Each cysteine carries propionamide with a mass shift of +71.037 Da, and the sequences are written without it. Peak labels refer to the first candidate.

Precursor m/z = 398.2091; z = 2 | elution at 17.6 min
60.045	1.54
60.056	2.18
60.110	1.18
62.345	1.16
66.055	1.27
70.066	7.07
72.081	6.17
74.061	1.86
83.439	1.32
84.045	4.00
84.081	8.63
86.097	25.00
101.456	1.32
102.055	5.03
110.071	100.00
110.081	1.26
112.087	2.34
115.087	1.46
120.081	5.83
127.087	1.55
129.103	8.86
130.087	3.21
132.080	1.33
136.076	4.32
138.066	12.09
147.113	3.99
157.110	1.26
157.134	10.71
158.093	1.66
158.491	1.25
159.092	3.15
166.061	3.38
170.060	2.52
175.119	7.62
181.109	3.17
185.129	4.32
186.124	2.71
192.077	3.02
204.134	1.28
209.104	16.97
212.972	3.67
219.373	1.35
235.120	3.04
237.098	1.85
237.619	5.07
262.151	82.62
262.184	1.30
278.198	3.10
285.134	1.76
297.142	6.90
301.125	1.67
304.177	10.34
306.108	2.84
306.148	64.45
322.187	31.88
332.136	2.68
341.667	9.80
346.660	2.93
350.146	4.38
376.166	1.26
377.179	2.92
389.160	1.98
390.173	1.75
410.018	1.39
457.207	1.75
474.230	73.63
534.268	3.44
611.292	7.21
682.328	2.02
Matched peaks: {"175.12": "y1", "262.15": "y2", "377.18": "y3", "474.23": "y4", "237.62": "y4++", "611.29": "y5", "306.15": "y5++", "682.33": "y6", "341.67": "y6++", "185.13": "b2", "322.19": "b3", "534.27": "b5", "157.11": "y1-H2O", "158.09": "y1-NH3", "457.21": "y4-NH3", "297.14": "y5-H2O++", "304.18": "b3-H2O", "157.13": "a2", "181.11": "int AH-CO", "209.10": "int AH", "235.12": "int HP", "350.15": "int HPD", "60.05": "imm(S)", "70.07": "imm(P)", "86.10": "imm(L/I)", "110.07": "imm(H)", "112.09": "imm(R-NH3)"}
Best match: LAHPDSR - high
Modifications: none; Calculated monoisotopic mass: 794.4035 Da; Precursor mass error: +0.2 ppm; Share of listed intensity explained: 80%; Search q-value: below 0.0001; Observed mass: 794.404 Da

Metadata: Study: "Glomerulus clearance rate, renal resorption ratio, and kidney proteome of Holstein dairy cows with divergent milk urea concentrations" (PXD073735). The sample material stems from Bos taurus. Experimental condition: strain: German Holstein; material: kidney cortex and medulla; medium: total mixed ration, 15% crude protein. Digestion of the proteins employed trypsin. What were the spectra measured on? Q Exactive HF.